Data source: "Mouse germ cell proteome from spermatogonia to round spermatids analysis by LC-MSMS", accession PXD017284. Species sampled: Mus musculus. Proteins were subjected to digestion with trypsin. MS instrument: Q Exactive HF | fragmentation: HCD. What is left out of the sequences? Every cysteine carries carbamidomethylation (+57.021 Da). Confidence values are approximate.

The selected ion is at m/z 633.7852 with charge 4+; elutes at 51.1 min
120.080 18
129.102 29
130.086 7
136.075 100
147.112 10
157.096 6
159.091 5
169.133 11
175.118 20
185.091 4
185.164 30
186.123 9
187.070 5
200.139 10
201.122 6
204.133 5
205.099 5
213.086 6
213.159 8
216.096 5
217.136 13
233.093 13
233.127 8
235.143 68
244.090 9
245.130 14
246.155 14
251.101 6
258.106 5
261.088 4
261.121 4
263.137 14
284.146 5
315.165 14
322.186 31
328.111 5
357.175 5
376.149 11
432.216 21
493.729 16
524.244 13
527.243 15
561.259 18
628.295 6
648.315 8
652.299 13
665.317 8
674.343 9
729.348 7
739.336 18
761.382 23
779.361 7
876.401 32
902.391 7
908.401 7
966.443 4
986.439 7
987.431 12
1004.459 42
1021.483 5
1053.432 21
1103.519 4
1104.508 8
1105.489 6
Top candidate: AKDPDPPGKDFSPYDYSQSDFR (near certain, 99%)
Modifications: none | Chemical formula: C113H158N28O39 | Monoisotopic mass: 2531.1241 Da | Intensity explained: 37% | Cleavages seen: 11 of 21 | From protein: Exosome complex component 10 (Exosc10, P56960) | Taxon: Mus musculus | Neutral mass: 2531.112 Da | Order taken from the database: A1-K2, P4-D5, P6-D10, F11-S12, P13-D15, S19-D20
Peak assignments: imm F = 120.080; imm Y = 136.075; y1 = 175.118; b2 = 200.139; b3 = 315.165; y2 = 322.186; int. DPD = 328.111; int. PYD = 376.149; y4 = 524.244; b5 = 527.243; b12++ = 628.295; y5 = 652.299; y6 = 739.336; y7 = 902.391; b10-NH3 = 1004.459; b10 = 1021.483